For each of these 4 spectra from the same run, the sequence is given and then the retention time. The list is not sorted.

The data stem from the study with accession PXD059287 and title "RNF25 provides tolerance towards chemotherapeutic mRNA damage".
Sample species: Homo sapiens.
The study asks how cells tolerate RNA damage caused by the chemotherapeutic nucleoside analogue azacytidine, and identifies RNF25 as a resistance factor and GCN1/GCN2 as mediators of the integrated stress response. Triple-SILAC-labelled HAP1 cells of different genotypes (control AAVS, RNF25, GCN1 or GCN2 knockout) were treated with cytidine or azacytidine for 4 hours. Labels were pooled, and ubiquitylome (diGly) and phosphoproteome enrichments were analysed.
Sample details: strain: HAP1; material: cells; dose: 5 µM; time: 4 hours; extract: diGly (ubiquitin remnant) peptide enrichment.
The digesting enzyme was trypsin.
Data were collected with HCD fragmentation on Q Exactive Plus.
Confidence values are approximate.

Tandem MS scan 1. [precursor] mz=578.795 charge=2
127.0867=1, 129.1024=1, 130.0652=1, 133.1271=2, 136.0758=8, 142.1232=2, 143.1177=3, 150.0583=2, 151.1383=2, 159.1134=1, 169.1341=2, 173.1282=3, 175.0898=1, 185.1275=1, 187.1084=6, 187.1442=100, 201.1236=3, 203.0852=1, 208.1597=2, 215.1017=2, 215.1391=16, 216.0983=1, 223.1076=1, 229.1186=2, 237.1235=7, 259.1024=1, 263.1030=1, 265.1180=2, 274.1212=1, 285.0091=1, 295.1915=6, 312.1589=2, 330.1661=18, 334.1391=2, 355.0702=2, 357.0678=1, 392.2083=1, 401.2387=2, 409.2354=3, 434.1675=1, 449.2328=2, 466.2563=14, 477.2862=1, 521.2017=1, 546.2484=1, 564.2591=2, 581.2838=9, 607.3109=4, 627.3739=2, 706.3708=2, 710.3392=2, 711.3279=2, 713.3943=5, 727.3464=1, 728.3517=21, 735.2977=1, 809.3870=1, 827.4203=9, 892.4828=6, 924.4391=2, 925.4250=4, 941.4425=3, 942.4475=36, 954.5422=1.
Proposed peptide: TIDVFDGNSGK[+4.0251]
Est. probability: 99%
Could also be: none close
Fragment matches: {"a2": 187.1442, "y9": 942.4475, "y7": 728.3517, "b3": 330.1661, "b2": 215.1391, "y5": 466.2563, "y6": 581.2838, "y8": 827.4203, "y3": 295.1915, "int(DV-CO)": 187.1084, "y9-NH3": 925.4250, "int(ID-CO)": 201.1236, "y4": 409.2354, "y1-H2O": 133.1271, "y2": 208.1597, "int(ID)": 229.1186, "int(DV)": 215.1017, "y9-H2O": 924.4391, "y7-NH3": 711.3279, "y5-NH3": 449.2328, "y1": 151.1383, "y6-NH3": 564.2591, "b3-H2O": 312.1589, "y7-H2O": 710.3392, "int(FDGN)": 434.1675, "int(FD)": 263.1030, "y4-NH3": 392.2083, "int(GNS)": 259.1024}
Elution time: 42.3 minutes

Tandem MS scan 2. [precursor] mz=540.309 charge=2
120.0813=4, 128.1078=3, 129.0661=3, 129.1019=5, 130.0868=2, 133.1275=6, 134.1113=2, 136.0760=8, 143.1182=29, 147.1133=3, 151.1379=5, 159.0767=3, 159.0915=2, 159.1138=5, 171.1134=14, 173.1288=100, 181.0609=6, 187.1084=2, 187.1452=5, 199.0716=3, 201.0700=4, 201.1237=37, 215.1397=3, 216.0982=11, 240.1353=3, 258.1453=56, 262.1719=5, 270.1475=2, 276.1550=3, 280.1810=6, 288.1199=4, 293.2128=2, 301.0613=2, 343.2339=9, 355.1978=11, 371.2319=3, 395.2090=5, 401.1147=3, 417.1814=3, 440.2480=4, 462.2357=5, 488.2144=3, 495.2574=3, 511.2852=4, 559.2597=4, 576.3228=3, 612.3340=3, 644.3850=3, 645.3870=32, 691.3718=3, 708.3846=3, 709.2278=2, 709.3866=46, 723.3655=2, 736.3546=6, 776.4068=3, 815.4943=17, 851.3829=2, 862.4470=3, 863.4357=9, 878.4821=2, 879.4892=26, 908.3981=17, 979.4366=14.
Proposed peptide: TVGLPTAM[+15.9949]AAK[+4.0251]
Est. probability: 99%
Could also be: none close
Fragment matches: {"a2": 173.1288, "b3": 258.1453, "y7": 709.3866, "b2": 201.1237, "y7-CH4SO": 645.3870, "int(GL-CO)": 143.1182, "y9": 879.4892, "y9-CH4SO": 815.4943, "int(GL)": 171.1134, "y7^2+": 355.1978, "a4": 343.2339, "y1-H2O": 133.1275, "y1": 151.1379, "int(PTAM[+15.9949]AA)": 559.2597, "y4": 440.2480, "y5": 511.2852, "int(PTAM[+15.9949]A)": 488.2144, "b4": 371.2319, "int(PTAM[+15.9949])": 417.1814, "b3-H2O": 240.1353, "y7-H2O": 691.3718, "y6": 612.3340, "int(PTA)": 270.1475, "y1-NH3": 134.1113, "y3": 293.2128}
Elution time: 35.8 minutes

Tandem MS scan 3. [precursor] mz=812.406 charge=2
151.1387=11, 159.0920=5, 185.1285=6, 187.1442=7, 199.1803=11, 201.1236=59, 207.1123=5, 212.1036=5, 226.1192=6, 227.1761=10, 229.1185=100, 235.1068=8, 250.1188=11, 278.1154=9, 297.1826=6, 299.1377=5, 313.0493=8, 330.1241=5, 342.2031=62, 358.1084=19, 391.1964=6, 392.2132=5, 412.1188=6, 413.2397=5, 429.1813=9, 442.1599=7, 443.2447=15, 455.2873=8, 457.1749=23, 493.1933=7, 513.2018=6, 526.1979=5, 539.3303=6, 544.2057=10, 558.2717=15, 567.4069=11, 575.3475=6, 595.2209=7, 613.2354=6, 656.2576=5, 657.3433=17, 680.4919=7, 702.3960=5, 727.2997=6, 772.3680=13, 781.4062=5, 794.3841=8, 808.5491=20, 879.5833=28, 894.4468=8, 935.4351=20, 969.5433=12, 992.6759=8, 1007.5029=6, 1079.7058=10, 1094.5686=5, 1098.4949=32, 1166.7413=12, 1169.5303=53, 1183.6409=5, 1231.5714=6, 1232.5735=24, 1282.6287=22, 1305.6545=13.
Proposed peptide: DLLIAYYDVDYEK[+4.0251]
Est. probability: 99%
Could also be: none close
Fragment matches: {"b2": 229.1185, "b3": 342.2031, "a2": 201.1236, "y9": 1169.5303, "y8": 1098.4949, "y7": 935.4351, "y5": 657.3433, "y4": 558.2717, "y3": 443.2447, "y6": 772.3680, "y1": 151.1387, "int(LL-CO)": 199.1803, "int(LL)": 227.1761, "int(AY)": 235.1068, "b4": 455.2873, "int(YDVD)": 493.1933, "int(YYD)": 442.1599, "int(AYYD)": 513.2018, "int(IA)": 185.1285, "int(AY-CO)": 207.1123}
Elution time: 70.7 minutes

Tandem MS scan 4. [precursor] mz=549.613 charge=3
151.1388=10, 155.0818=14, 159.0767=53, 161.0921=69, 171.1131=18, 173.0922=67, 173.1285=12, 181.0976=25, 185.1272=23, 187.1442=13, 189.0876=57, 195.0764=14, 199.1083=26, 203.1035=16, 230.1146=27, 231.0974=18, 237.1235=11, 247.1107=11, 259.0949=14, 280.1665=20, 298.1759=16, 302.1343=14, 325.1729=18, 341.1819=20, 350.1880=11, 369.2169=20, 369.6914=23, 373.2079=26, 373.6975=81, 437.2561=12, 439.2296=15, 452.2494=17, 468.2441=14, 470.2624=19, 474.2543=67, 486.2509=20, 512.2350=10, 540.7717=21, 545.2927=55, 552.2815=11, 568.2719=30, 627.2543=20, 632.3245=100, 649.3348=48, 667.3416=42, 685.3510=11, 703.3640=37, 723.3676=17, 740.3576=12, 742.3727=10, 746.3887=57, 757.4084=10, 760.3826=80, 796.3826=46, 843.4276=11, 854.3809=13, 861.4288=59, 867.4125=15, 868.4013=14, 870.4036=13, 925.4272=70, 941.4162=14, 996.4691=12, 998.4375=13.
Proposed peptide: TSPTVATQTGASATSTR[+10.0083]
Est. probability: 99%
Could also be: none close
Fragment matches: {"y6": 632.3245, "y8": 760.3826, "a2": 161.0921, "y4": 474.2543, "y9": 861.4288, "b2": 189.0876, "y5": 545.2927, "y7": 703.3640, "int(TGA)": 230.1146, "y3": 373.2079, "y1": 185.1272, "int(PTV-H2O)": 280.1665, "b5": 486.2509, "int(PTVAT)": 470.2624, "int(PTV)": 298.1759, "b5-H2O": 468.2441, "y7-H2O": 685.3510, "y9-H2O": 843.4276, "y8-H2O": 742.3727}
Elution time: 26.0 minutes